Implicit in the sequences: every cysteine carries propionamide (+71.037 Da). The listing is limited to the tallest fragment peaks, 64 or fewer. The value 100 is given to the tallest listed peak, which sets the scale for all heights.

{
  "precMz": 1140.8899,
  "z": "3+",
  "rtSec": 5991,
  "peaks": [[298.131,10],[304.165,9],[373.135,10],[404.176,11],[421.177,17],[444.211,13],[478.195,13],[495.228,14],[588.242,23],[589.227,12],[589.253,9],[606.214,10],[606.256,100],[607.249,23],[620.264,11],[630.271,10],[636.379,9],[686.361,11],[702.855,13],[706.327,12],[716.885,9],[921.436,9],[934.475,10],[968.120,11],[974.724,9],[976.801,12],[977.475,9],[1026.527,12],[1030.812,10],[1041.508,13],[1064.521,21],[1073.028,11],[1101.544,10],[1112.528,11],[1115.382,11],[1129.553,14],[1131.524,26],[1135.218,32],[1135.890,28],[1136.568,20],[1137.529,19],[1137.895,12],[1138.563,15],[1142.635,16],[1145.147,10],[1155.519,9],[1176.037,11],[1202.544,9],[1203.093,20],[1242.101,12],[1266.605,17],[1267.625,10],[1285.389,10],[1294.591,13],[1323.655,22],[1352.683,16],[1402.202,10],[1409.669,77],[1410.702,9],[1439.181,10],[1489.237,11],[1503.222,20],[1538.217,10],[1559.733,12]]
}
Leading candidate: LSDQCTGLQGFLVFHSFGGGTGSGFTSLLMER
Chance of being right: 60%
Precursor neutral mass: 3419.648 Da
Ions assigned: y2 304.165, b4 444.211, b21++ 1112.528, p-NH3+++ 1135.218, b23-NH3++ 1176.037, y24++ 1266.605, y27++ 1402.202, y28++ 1489.237

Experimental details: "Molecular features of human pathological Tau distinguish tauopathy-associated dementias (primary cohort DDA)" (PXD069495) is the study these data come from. Sampled organism(s): Homo sapiens. Peptides were generated by digestion with trypsin. MS used: timsTOF Pro.